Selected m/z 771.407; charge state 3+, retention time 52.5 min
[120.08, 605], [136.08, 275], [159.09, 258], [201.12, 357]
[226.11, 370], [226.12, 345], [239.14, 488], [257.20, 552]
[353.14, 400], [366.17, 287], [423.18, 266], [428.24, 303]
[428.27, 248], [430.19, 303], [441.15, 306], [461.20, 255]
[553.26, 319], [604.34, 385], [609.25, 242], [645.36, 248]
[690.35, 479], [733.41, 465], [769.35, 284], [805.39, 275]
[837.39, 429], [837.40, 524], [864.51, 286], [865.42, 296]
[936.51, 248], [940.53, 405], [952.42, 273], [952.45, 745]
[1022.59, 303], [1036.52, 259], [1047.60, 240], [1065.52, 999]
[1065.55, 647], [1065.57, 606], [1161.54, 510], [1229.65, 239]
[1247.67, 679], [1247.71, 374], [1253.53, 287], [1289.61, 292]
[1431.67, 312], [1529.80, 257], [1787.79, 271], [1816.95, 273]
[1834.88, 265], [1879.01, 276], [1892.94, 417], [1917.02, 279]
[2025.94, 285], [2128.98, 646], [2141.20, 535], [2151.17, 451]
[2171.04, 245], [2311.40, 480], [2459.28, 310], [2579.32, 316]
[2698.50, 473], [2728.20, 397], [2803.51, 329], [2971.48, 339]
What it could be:
#1 DLFGDKEFLPQSAFLKWLGT - 90%
Monoisotopic mass: 2311.1889 Da; Explained intensity: 27%; Bonds covered: 7 of 19; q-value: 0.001; Protein match: Lysosomal acid lipase/cholesteryl ester hydrolase (LIPA, P38571); Position in protein: 226-245; Observed mass: 2311.199 Da; Order taken from the database: D1-G4, D5-E7, P10-Q11, S12-A13, F14-L15, K16-T20
Peak assignments: b9 (1065.52); b8 (952.45); y11 (1247.67); imm F (120.08); y16²⁺ (940.53); y5 (604.34); a2 (201.12); b13-NH3 (1431.67); GDKE internal (430.19); y9 (1022.59); y7 (864.51); b7 (805.39); imm W (159.09); LKW internal (428.27); y11-H2O (1229.65)

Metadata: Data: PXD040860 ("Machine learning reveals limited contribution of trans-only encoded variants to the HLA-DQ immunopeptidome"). The sample under study is from Homo sapiens. Experimental condition: run type: fraction series; strain: IHW09013; material: HLA-homozygous B lymphoblastoid cells; medium: RPMI with 15% fetal bovine serum and sodium pyruvate; extract: HLA-DQ-bound peptides (SPVL3 antibody affinity eluate); fraction: RP-HPLC fraction 28. The peptides were not produced by a protease digestion step. Measured on TripleTOF 5600.